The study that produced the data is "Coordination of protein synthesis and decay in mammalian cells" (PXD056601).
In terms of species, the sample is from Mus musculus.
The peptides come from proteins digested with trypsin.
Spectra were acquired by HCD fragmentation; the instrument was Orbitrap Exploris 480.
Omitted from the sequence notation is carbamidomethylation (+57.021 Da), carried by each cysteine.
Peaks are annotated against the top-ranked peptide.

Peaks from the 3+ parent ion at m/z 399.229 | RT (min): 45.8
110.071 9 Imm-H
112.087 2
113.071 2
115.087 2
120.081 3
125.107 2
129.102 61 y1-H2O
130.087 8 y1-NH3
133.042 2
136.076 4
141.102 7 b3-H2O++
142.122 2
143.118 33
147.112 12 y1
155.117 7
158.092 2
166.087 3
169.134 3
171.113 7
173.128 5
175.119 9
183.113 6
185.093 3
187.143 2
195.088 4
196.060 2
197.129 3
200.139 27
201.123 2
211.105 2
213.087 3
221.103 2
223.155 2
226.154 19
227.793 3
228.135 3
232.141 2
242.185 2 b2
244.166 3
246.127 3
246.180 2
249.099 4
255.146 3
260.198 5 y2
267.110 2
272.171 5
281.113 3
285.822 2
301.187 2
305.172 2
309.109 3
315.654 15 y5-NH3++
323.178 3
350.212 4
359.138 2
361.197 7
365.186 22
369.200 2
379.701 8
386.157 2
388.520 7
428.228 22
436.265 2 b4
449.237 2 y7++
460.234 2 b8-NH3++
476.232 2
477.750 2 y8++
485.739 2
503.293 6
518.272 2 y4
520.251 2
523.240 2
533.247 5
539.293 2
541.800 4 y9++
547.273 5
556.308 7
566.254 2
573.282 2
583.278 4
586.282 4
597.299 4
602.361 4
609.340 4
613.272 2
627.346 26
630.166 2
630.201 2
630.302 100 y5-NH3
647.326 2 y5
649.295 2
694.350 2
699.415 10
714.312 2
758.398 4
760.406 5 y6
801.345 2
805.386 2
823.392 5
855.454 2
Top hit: IKGHLEEEIK
How sure: 99%
Elemental formula: C53H90N14O17; Matched intensity: 38%; Residues whose order the peaks leave open: none